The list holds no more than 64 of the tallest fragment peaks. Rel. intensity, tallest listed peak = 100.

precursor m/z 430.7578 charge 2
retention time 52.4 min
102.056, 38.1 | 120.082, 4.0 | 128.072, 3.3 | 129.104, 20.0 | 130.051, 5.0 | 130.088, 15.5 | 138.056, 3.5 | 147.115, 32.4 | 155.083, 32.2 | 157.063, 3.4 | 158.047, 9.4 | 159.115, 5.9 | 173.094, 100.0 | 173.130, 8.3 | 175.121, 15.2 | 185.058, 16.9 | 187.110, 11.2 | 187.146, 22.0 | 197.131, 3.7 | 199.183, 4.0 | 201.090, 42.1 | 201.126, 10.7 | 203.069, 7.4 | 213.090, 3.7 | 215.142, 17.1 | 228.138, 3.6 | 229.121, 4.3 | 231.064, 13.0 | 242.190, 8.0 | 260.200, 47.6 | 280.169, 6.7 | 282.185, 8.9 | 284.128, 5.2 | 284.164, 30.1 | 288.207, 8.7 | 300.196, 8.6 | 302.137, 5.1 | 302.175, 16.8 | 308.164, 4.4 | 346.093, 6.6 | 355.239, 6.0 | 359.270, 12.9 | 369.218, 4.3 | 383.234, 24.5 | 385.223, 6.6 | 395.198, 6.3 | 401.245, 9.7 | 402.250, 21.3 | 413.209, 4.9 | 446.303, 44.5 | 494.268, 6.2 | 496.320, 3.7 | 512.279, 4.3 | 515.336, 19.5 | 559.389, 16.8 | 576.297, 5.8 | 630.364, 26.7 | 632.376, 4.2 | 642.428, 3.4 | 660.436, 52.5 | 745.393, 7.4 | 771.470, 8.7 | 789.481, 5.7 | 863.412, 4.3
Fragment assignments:
a2: 173.094
y6: 660.436
y2: 260.200
y4: 446.303
b2: 201.090
imm E: 102.056
y1: 147.115
int. TLS-18: 284.164
y1-18: 129.104
y4-17^2+: 215.142
y5: 559.389
int. TLS: 302.175
y1-17: 130.088
y3: 359.270
int. SV: 187.110
int. LS: 201.126
int. TLSV: 401.245
int. LSV-18: 282.185
y7-18: 771.470
int. LSV: 300.196
int. LS-28: 173.130
y2-18: 242.190
int. SV-28: 159.115
y7: 789.481
b3-18: 284.128
b3: 302.137
y6-18: 642.428
What it could be:
  AETLSVLK - confident
Monoisotopic mass: 859.5015 Da; Precursor mass error: -0.5 ppm; Explained intensity: 63%; Bonds covered: 7 of 7; Residues the ladder does not order: none

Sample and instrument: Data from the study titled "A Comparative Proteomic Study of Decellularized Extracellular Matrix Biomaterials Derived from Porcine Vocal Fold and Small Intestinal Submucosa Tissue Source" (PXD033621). Species of origin: Sus scrofa. Recorded for this sample: material: small intestinal submucosa; treatment: decellularized (commercial). Proteins were digested with trypsin. Instrument used: Orbitrap Fusion.